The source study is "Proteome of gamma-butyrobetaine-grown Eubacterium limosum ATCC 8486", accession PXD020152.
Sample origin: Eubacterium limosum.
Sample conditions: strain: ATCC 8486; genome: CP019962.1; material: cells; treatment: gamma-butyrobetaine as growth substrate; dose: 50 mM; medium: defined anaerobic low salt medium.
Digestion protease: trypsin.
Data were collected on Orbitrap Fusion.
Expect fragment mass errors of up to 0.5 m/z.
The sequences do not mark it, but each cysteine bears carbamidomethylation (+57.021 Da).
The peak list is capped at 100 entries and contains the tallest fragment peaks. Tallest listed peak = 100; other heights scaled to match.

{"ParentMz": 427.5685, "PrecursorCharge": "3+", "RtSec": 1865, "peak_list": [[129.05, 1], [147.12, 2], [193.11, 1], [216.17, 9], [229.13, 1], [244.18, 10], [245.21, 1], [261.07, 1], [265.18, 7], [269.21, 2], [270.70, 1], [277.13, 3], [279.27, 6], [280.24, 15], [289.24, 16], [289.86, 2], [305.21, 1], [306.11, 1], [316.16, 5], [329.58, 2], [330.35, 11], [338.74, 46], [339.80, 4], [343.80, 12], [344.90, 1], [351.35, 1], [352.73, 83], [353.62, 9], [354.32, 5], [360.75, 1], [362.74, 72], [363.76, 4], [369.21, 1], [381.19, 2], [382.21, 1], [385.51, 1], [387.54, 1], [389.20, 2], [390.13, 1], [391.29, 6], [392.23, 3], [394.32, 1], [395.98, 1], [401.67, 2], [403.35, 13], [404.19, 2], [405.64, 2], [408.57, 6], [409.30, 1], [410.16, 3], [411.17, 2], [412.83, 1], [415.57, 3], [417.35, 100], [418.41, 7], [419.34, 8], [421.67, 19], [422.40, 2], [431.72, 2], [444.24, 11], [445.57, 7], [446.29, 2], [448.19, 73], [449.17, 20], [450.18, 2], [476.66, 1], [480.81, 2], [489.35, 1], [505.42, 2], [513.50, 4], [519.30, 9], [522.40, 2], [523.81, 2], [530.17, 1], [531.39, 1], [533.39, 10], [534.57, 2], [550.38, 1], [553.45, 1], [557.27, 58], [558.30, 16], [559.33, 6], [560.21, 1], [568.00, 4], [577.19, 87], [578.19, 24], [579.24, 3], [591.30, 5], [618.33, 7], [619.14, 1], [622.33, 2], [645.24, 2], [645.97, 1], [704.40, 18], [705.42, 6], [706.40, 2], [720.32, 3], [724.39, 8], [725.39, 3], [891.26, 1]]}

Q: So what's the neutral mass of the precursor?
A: The neutral mass is 1279.684 Da, from (m/z − 1.00728) × 3.

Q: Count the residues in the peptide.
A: Peptide length = 11 residues.

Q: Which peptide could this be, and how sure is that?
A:
* SKIDIFEGFPK: 99%

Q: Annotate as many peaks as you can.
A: 147.12: y1, 216.17: b2, 244.18: y2, 279.27: b5^2+, 280.24: y5-H2O^2+, 289.24: y5^2+, 343.80: b6-H2O^2+, 352.73: b6^2+, 362.74: y6^2+, 391.29: y3, 417.35: b7^2+, 419.34: y7^2+, 421.67: parent-H2O^3+, 444.24: b4, 448.19: y4, 449.17: y4 isotope, 519.30: b9^2+, 533.39: y9^2+, 557.27: b5, 558.30: b5 isotope, 568.00: b10^2+, 577.19: y5, 578.19: y5 isotope, 704.40: b6, 705.42: b6 isotope, 724.39: y6, 725.39: y6 isotope

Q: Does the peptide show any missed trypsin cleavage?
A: Total missed: 1 (after K2).

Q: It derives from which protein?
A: Adenine phosphoribosyltransferase (apt, A0AAC9W333), residues 5 to 15.

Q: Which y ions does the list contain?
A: y1, y2, y3, y4, y5, y6, y7 and y9.

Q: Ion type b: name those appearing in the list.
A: b2, b4, b5, b6, b7, b9 and b10.